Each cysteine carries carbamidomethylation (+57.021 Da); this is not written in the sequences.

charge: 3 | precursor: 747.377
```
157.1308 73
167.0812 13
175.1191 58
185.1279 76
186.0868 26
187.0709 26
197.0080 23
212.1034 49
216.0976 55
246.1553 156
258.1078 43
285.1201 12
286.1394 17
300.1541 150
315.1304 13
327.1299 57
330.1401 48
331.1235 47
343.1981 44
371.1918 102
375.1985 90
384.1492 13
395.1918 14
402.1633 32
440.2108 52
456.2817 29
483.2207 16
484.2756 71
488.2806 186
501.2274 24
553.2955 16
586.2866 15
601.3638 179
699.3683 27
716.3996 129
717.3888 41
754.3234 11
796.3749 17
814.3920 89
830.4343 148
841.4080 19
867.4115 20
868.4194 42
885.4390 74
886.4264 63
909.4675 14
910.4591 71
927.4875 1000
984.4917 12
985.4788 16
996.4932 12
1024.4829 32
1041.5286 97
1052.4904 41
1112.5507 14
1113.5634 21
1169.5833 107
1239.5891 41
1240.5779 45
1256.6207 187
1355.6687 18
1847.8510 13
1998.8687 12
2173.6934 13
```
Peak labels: y1 at 175.1191, y2 at 246.1553, y3 at 375.1985, y4 at 488.2806, y5 at 601.3638, y6 at 716.3996, y7 at 830.4343, y8 at 927.4875, y9 at 1041.5286, y11 at 1169.5833, y12 at 1256.6207, b2 at 185.1279, b3 at 300.1541, b4 at 371.1918, b5 at 484.2756, b7 at 699.3683, b8 at 814.3920, b10 at 984.4917, y8-H2O at 909.4675, y8-NH3 at 910.4591, y12-NH3 at 1239.5891, b6-H2O at 553.2955, b8-H2O at 796.3749, b9-H2O at 867.4115, a2 at 157.1308, a4 at 343.1981, a5 at 456.2817, int(AN) at 186.0868, int(AD) at 187.0709, int(NP) at 212.1034, int(SQ) at 216.0976, int(ADA) at 258.1078, int(DAV) at 286.1394, int(QDA) at 315.1304, int(PND) at 327.1299, int(SGAN) at 330.1401, int(SQD) at 331.1235, int(SQDA) at 402.1633, int(PNDI) at 440.2108
Sequence: LADALSQDAVSGANPNDILEAR
Confidence: 0.99
PTMs: none
Intensity explained: 85%
Bonds covered: 17 of 21
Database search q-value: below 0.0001
Protein match: Signal recognition particle subunit SRP68 (SMACR_03780, A0A8S8ZIS4)
Location: 116-137
Taxon: Sordaria macrospora
Neutral mass: 2239.109 Da
Order taken from the database: L1-A2, S6-Q7, A9-V10, G12-A13

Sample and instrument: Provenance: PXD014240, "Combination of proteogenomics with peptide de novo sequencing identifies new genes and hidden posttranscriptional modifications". Sample origin: Sordaria macrospora. Conditions of this sample: strain: R19027 (wild type); genotype: wild type; genome: PRJNA391581; material: mycelium; time: 7 days; medium: BMM liquid medium; method: trypsin digestion, pH 8. The peptides result from digestion with trypsin.